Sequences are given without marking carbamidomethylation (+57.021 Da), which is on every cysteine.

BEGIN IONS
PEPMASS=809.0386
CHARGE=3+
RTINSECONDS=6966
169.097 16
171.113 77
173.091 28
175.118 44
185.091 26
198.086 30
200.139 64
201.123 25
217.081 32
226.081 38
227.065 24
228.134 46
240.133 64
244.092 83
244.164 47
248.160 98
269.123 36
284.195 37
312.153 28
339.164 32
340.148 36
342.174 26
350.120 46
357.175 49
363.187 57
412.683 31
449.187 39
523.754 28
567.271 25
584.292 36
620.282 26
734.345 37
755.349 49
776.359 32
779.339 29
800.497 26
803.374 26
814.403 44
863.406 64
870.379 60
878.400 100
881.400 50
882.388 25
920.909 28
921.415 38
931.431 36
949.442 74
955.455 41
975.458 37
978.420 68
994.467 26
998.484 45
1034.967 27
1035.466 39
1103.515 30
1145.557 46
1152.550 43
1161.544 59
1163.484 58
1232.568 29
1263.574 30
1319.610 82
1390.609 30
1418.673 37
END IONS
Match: QDILDDSGYVSAYKN(deam)AGTYDTK 98%
Mods: deamidation on N15
Elemental formula: C105H157N25O41
Matched intensity: 41%
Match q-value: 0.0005
Species: Macaca mulatta
Fragment assignments: 248.160 [y2] | 363.187 [y3] | 755.349 [y7] | 870.379 [y8] | 998.484 [y9] | 1161.544 [y10] | 1232.568 [y11] | 1319.610 [y12] | 1418.673 [y13] | 863.406 [y16²⁺] | 920.909 [y17²⁺] | 978.420 [y18²⁺] | 1034.967 [y19²⁺] | 244.092 [b2] | 357.175 [b3] | 173.091 [y3-H2O²⁺] | 226.081 [b2-H2O] | 227.065 [b2-NH3] | 339.164 [b3-H2O] | 340.148 [b3-NH3] | 567.271 [b5-H2O] | 803.374 [precursor-NH3³⁺] | 921.415 [y17²⁺ iso1] | 1035.466 [y19²⁺ iso1]

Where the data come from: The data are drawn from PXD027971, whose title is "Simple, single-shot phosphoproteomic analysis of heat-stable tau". Species listed for the study: Macaca mulatta and Rattus norvegicus. The sample: material: dorsolateral prefrontal cortex; time: 28.6 years of age; age group: aged; extract: heat-stable fraction, total lysate (unenriched). Digestion was done with trypsin. The measurements were made on Q Exactive.